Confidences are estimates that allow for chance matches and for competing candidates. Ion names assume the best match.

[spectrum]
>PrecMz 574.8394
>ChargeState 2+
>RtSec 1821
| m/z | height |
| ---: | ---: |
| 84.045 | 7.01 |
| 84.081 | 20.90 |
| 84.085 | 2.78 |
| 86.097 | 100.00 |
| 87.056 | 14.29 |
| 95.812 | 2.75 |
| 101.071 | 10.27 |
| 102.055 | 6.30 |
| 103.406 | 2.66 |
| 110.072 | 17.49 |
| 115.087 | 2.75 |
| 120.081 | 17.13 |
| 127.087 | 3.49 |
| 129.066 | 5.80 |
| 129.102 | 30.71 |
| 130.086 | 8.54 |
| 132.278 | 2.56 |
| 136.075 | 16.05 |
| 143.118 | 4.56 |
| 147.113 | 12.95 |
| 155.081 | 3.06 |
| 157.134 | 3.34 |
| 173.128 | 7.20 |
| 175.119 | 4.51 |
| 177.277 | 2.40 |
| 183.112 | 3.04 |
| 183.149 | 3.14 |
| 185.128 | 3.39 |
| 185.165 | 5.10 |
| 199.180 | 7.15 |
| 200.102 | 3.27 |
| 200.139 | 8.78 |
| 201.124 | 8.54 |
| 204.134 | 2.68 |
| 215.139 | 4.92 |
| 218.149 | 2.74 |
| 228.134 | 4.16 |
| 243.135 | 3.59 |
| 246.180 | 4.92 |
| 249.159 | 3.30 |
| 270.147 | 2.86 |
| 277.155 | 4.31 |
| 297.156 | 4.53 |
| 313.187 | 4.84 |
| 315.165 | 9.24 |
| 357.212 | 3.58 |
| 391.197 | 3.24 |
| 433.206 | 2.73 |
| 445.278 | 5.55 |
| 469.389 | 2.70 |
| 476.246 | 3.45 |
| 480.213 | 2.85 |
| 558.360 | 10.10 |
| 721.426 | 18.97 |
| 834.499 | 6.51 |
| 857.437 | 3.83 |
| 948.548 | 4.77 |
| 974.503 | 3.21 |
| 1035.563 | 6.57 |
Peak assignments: {"y1": 147.113, "y2": 246.180, "y4": 445.278, "y5": 558.360, "y6": 721.426, "y7": 834.499, "y8": 948.548, "y9": 1035.563, "b2": 201.124, "b3": 315.165, "y1-H2O": 129.102, "y1-NH3": 130.086, "y3-NH3": 357.212, "b2-H2O": 183.112, "b3-H2O": 297.156, "a2": 173.128, "internal IA-CO": 157.134, "internal IA": 185.128, "internal AQ": 200.102, "internal NL-CO": 200.139, "internal NL": 228.134, "internal LY-CO": 249.159, "internal LY": 277.155, "internal IAQ": 313.187, "internal NLY": 391.197, "internal YIAQ": 476.246, "imm. Q-NH3": 84.045, "imm. K-NH3": 84.081, "imm. L/I": 86.097, "imm. N": 87.056, "imm. Q": 101.071, "imm. Y": 136.075}
Candidates, best first:
#1 ISNLYIAQVK	0.99
Modified residues: none | Elemental formula: C53H89N13O15 | Precursor mass error: +3.6 ppm | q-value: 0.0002 | Order taken from the database: A7-Q8

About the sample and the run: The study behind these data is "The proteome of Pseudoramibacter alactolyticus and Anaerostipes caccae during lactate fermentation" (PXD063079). Organisms in this study: Anaerostipes caccae and Pseudoramibacter alactolyticus. The sample: material: cells; time: mid-exponential phase. Proteins were subjected to digestion with trypsin. Fragmentation was carried out by HCD, with Q Exactive as the instrument.